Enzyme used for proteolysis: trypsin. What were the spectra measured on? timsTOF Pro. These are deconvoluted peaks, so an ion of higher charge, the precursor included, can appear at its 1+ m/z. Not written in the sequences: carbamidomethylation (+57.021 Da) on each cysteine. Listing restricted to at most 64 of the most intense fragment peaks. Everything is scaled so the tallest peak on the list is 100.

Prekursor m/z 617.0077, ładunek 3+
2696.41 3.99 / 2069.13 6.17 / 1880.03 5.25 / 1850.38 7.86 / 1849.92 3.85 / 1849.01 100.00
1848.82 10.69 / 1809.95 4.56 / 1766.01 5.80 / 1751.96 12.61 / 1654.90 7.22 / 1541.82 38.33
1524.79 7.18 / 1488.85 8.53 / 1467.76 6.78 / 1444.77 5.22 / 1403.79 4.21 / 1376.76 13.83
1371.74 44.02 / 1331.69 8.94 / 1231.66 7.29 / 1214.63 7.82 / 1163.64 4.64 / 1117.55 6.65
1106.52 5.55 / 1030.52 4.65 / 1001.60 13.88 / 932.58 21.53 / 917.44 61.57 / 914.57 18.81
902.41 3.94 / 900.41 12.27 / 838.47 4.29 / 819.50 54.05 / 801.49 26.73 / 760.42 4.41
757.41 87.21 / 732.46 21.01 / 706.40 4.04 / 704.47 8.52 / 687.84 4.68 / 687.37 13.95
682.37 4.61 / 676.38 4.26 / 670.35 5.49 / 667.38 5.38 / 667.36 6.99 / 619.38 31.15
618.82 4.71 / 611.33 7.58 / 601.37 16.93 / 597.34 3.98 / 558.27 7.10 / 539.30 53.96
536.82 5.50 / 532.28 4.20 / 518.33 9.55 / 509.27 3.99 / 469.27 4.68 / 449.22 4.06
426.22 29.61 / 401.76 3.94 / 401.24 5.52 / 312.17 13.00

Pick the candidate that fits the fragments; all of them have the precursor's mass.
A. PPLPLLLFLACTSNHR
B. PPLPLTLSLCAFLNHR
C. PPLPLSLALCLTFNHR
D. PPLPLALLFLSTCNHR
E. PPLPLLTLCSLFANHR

It is B, PPLPLTLSLCAFLNHR.

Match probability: 99%
Annotated peaks:
y2	312.17
y3	426.22
y4	539.30
y6	757.41
y7	917.44
y8	1030.52
y9	1117.55
y11	1331.69
y12	1444.77
y13	1541.82
y14	1654.90
y15	1751.96
b5	518.33
b6	619.38
b7	732.46
b8	819.50
b9	932.58
b11	1163.64
y7-NH3	900.41
y13-NH3	1524.79
b6-H2O	601.37
b8-H2O	801.49
b9-H2O	914.57
a7	704.47
prec-NH3+++	611.33
prec	1849.01